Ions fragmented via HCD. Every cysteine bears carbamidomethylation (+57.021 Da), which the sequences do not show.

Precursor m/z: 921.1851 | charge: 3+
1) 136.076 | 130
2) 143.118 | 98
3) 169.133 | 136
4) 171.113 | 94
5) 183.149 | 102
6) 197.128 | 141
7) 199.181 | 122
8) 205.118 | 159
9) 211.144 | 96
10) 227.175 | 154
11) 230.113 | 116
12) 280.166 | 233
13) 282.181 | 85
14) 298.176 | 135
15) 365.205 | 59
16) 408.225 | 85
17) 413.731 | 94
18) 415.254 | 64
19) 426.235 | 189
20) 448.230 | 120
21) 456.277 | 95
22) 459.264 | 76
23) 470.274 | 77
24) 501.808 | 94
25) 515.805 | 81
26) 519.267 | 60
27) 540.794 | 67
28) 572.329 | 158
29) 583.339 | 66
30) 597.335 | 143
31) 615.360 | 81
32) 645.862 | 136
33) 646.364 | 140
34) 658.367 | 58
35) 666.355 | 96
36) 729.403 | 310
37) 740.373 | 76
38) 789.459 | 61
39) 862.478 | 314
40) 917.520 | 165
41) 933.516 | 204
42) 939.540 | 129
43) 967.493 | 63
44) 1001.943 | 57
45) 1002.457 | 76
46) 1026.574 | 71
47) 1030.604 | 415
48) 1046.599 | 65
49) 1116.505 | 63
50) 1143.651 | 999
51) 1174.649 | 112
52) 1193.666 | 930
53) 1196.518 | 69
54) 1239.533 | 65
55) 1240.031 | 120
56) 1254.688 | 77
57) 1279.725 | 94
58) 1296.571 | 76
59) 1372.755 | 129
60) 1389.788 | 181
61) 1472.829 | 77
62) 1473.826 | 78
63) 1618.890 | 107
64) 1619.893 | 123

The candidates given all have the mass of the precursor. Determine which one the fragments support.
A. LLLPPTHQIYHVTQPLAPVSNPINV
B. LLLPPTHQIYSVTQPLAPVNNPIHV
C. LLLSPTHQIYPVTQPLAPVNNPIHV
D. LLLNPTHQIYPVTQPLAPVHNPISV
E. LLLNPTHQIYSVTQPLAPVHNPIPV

Select D (LLLNPTHQIYPVTQPLAPVHNPISV).

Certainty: 0.99
Assignments: 205.118 (y_2) | 415.254 (y_4) | 666.355 (y_6) | 862.478 (y_8) | 933.516 (y_9) | 1046.599 (y_10) | 1143.651 (y_11) | 572.329 (y_11^2) | 1372.755 (y_13) | 227.175 (b_2) | 789.459 (b_7) | 917.520 (b_8) | 459.264 (b_8^2) | 1030.604 (b_9) | 515.805 (b_9^2) | 1193.666 (b_10) | 597.335 (b_10^2) | 645.862 (b_11^2) | 1389.788 (b_12) | 1618.890 (b_14) | 1254.688 (y_12-NH3) | 1472.829 (b_13-H2O) | 199.181 (a_2) | 169.133 (internal PV-CO) | 183.149 (internal PL-CO) | 197.128 (internal PV) | 211.144 (internal PL) | 230.113 (internal TQ) | 280.166 (internal PVT-H2O) | 282.181 (internal PLA) | 298.176 (internal PVT) | 426.235 (internal LNPT) | 448.230 (internal PVHN) | 615.360 (internal PLAPVH) | 658.367 (internal PVHNPI) | 740.373 (internal PTHQIY) | 136.076 (Y immonium) | 646.364 (b_11^2 isotope) | 1473.826 (b_13-H2O isotope) | 1619.893 (b_14 isotope)